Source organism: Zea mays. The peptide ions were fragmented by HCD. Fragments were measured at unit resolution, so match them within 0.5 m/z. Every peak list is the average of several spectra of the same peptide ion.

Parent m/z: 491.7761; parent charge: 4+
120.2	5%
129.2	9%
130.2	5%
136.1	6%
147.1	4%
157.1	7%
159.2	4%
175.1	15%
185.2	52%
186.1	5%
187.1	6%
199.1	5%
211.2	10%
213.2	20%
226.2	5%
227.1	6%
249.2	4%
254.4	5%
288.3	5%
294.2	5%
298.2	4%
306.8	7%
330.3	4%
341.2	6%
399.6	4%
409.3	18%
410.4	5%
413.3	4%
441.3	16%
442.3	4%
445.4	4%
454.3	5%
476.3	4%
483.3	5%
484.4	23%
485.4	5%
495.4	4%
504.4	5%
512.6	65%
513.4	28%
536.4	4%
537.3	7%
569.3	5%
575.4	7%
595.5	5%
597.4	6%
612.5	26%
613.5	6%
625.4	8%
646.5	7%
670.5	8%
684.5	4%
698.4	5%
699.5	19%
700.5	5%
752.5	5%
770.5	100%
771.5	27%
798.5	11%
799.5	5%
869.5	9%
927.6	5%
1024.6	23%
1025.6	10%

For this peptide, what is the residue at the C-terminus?
Arginine, written R.

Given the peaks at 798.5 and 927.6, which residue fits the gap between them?
The separation is 129.1, consistent with glutamate (E) at residue mass 129.0.

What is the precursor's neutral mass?
1963.075 Da, the result of (m/z minus 1.00728) times 4.

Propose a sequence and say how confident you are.
  RVGQAITTLPENFKPHR [0.99]

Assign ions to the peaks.
* 120.2 = immonium F
* 129.2 = a1
* 175.1 = y1
* 294.2 = y2-H2O
* 409.3 = y3
* 410.4 = y3 iso1
* 441.3 = b4
* 442.3 = b4 iso1
* 484.4 = a5
* 495.4 = b5-NH3
* 512.6 = y8 2+
* 537.3 = y4
* 569.3 = y9 2+
* 625.4 = b6
* 670.5 = y11 2+
* 684.5 = y5
* 798.5 = y6
* 799.5 = y6 iso1
* 927.6 = y7
* 1024.6 = y8
* 1025.6 = y8 iso1

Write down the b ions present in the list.
b4 and b6.

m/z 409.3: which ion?
The ion at m/z 409.3 is y3, corresponding to the last 3 residues (PHR), charge 1+.